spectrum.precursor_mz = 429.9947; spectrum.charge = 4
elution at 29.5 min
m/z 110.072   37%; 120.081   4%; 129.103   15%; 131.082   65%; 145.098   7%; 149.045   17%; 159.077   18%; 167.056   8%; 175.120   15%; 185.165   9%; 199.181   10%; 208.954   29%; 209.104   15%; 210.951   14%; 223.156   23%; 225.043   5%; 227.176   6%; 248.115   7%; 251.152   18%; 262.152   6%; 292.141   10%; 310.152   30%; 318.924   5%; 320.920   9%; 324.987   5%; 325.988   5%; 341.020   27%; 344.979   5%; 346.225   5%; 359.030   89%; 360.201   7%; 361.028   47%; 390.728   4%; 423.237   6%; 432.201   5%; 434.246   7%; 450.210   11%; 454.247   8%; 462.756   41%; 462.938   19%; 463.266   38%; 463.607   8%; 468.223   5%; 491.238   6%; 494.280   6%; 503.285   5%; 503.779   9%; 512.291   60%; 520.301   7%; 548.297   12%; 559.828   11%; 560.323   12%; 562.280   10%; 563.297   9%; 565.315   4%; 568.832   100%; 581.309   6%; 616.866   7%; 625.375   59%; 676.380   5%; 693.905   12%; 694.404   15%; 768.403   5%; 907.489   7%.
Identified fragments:
y1: 175.120
y2: 262.152
y6++: 390.728
y7++: 434.246
y8++: 462.756
y9++: 512.291
y10++: 568.832
y11++: 625.375
y12++: 693.905
y12+++: 462.938
y14+++: 520.301
b2: 159.077
b5: 468.223
b6: 581.309
y4-NH3: 548.297
y8-NH3++: 454.247
y9-H2O++: 503.285
y10-H2O++: 559.828
y10-NH3++: 560.323
y11-NH3++: 616.866
b5-H2O: 450.210
b6-H2O: 563.297
b7-H2O: 676.380
a2: 131.082
II-CO internal: 199.181
AH internal: 209.104
HI-CO internal: 223.156
II internal: 227.176
HI internal: 251.152
TAH-H2O internal: 292.141
TAH internal: 310.152
TAHI internal: 423.237
immonium H: 110.072
immonium F: 120.081
y12++ 13C: 694.404
ID: SATAHIIVGSSKFRSR
Confidence in the match: 99%
PTMs: none | Calculated monoisotopic mass: 1715.9431 Da | Precursor error: +3.8 ppm | Organism: Homo sapiens | Order not shown by the fragments: S1-A2, T3-A4, S11-R14

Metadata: The biological source of the sample is Homo sapiens. The peptides come from proteins digested with trypsin. These are HCD spectra.